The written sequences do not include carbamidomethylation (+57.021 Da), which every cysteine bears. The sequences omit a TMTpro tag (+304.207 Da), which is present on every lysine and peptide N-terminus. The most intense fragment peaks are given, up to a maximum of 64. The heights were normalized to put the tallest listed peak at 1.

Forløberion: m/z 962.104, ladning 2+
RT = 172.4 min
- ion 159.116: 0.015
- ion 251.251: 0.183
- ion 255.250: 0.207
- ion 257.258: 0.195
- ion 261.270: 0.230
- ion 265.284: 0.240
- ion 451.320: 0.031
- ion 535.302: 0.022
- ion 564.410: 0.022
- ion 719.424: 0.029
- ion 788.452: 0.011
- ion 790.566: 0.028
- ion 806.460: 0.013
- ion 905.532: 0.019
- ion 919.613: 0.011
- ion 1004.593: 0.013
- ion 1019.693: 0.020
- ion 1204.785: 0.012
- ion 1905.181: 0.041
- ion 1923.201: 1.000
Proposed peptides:
* TEALSVVELLLK (0.90)
Mods: only the fixed ones; Elemental formula: C76[13C]14H157N15[15N]4O25; Calculated mass: 1922.1949 Da; Bonds covered: 8 of 11; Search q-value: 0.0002; Protein: Proteasome adapter and scaffold protein ECM29 (Ecpas, A0A9J7JAL6); Protein positions: 1785-1796; Taxon: Cricetulus griseus; Neutral mass: 1922.193 Da; Residues whose order the peaks leave open: T1-E2, A3-L4
Assigned peaks:
1923.20,prec
451.32,y1
719.42,b4
790.57,y4
535.30,b2
564.41,y2
905.53,b6
806.46,b5
1004.59,b7
1204.79,y8
788.45,b5-H2O
919.61,y5

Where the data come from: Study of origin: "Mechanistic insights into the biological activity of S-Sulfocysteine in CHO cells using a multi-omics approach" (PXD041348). Sample: Cricetulus griseus. Sample conditions: run type: fraction series; strain: CHO-K1 GS; material: cells; extract: tryptic peptides, high pH reversed-phase fraction; fraction: fraction 4. Protein cleavage by trypsin. Data were collected on timsTOF Pro.